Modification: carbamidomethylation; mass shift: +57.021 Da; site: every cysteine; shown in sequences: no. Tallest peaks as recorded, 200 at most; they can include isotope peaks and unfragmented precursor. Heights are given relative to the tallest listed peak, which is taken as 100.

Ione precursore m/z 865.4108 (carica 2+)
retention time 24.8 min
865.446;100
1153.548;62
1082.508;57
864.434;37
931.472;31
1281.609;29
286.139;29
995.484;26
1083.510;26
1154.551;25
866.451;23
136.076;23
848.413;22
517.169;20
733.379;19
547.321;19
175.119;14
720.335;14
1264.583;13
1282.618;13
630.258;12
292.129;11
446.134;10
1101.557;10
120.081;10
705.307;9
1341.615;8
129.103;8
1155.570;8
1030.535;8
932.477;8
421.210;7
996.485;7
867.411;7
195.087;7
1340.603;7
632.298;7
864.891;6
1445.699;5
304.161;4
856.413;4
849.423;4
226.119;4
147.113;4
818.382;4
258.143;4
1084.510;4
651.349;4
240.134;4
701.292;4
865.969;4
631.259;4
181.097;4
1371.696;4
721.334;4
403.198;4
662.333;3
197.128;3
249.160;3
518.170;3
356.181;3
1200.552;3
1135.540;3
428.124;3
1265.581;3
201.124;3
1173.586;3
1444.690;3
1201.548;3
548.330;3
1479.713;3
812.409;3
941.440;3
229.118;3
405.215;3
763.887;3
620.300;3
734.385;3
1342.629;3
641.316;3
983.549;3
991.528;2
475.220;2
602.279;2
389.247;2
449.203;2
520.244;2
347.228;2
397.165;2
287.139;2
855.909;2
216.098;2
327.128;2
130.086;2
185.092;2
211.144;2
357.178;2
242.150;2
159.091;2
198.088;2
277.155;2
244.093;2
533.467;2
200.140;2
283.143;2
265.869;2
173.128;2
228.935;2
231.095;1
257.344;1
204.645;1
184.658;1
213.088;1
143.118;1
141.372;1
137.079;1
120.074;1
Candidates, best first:
#1 GDLYQASFDADSATLR - 0.90
Molecular formula: C74H112N20O28; Monoisotopic mass: 1728.7955 Da; Precursor error: +6.7 ppm; Source protein: Integrator complex subunit 7 (INTS7, Q9NVH2); Species: Homo sapiens; Neutral mass: 1728.807 Da
Labelled peaks: 120.081 imm F, 136.076 imm Y, 137.079 imm Y isotope, 175.119 y1, 201.124 int. DL-CO, 229.118 int. DL, 249.160 int. LY-CO, 258.143 a3, 277.155 int. LY, 286.139 b3, 292.129 int. YQ, 389.247 y3, 405.215 int. LYQ, 421.210 a4, 449.203 b4, 520.244 int. DLYQ, 547.321 y5, 632.298 y12-H2O^2, 641.316 y12^2, 733.379 y7, 734.385 y7 isotope, 848.413 y8, 849.423 y8 isotope, 856.413 precursor-H2O^2, 995.484 y9, 996.485 y9 isotope, 1082.508 y10, 1083.510 y10 isotope, 1084.510 y10 2nd isotope, 1135.540 y11-H2O, 1153.548 y11, 1154.551 y11 isotope, 1264.583 y12-NH3, 1265.581 y12-NH3 isotope, 1281.609 y12, 1282.618 y12 isotope, 1444.690 y13, 1445.699 y13 isotope

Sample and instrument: Sample origin: Homo sapiens. Experimental condition: run type: fraction series; strain: Hep3B; material: cells; health: hepatocellular carcinoma; method: Q Exactive, data-dependent LC-MS/MS; fraction: fraction 24. Tandem mass spectra were obtained by HCD.